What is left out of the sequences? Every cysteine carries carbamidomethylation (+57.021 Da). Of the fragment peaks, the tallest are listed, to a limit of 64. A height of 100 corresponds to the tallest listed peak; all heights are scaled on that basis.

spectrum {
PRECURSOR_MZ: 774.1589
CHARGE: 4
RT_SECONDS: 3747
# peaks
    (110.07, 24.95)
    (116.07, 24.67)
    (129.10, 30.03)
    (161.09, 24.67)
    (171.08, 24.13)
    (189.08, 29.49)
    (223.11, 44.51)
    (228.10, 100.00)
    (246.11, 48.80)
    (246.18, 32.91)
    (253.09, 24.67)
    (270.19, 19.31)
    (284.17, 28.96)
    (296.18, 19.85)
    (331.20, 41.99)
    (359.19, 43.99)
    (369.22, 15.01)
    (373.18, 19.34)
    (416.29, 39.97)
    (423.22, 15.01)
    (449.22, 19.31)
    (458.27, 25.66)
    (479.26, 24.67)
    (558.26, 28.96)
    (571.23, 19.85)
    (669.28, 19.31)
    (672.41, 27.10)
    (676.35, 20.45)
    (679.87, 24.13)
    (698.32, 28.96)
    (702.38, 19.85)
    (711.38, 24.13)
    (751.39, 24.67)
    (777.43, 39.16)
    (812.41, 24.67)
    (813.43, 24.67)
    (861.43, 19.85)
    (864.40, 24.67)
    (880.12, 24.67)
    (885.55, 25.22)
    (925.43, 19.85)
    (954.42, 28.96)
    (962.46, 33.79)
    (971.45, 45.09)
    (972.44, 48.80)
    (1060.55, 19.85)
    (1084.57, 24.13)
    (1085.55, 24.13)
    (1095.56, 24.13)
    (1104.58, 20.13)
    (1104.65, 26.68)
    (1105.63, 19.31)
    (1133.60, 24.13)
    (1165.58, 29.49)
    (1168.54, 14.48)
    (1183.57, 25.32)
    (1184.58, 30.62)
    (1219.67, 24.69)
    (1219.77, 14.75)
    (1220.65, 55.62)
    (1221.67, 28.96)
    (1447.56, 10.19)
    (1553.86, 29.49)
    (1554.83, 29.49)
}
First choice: STGLVLDSGSTHTTAIPVHDGYVLQQGIVK - 90%
Modified residues: none
Intensity explained: 27%
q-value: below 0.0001
Neutral mass: 3092.606 Da
Annotation:
110.07: immonium H
129.10: y1-H2O
161.09: a2
171.08: b2-H2O
189.08: b2
228.10: b3-H2O
246.11: b3
246.18: y2
416.29: y4
458.27: b5
672.41: y6
812.41: b9-H2O
1104.65: y10
1219.67: y11

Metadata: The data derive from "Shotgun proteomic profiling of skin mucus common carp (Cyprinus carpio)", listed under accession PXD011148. Taxon: Cyprinus carpio. Protease for the digest: trypsin. Which instrument? TripleTOF 5600.